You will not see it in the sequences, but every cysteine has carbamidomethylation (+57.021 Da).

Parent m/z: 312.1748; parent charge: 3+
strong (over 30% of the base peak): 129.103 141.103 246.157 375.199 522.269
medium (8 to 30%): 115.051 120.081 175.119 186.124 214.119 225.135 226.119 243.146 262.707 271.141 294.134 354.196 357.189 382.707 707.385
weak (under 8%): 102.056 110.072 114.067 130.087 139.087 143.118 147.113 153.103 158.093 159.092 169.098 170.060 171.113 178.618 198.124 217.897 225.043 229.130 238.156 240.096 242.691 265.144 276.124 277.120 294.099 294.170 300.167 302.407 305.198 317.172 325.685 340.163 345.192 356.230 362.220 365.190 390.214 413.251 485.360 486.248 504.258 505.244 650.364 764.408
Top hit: IGK[GG]FEAR (high)
PTMs: a diglycine remnant of ubiquitin on K3 | Molecular formula: C41H67N13O12 | Calculated monoisotopic mass: 933.5032 Da | Precursor mass error: -0.7 ppm | Intensity explained: 51% | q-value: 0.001 | Protein match: Eukaryotic translation initiation factor 3 subunit I (EIF3I, Q13347) | Location: 262-268 | Measured neutral mass: 933.503 Da | Order not fixed by the main ion series: I1-G2
Interpreted peaks: 102.056 (immonium E); 120.081 (immonium F); 143.118 (a2); 153.103 (b2-H2O); 158.093 (y1-NH3); 171.113 (b2); 175.119 (y1); 198.124 (b3-H2O^2+); 229.130 (y2-NH3); 246.157 (y2); 277.120 (int(FE)); 300.167 (int(GK[GG])); 357.189 (y3-H2O); 362.220 (int(K[GG]F-CO)); 375.199 (y3); 382.707 (y5^2+); 390.214 (int(K[GG]F)); 413.251 (b3); 504.258 (y4-H2O); 505.244 (y4-NH3); 522.269 (y4); 764.408 (y5)

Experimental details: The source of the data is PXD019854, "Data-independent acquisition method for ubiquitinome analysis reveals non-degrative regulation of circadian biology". The sample was obtained from Homo sapiens. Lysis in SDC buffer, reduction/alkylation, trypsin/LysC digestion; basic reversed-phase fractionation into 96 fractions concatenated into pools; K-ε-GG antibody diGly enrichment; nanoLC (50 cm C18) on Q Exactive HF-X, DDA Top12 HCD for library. Sample details: strain: U2OS; material: cells; treatment: MG132 (proteasome inhibitor); dose: 10 µM; time: 4 h; medium: DMEM with 10% fetal bovine serum; extract: diGly (K-ε-GG) antibody enrichment; fraction: pool P2. Peptides were produced with trypsin as the protease. Peptides were fragmented with HCD.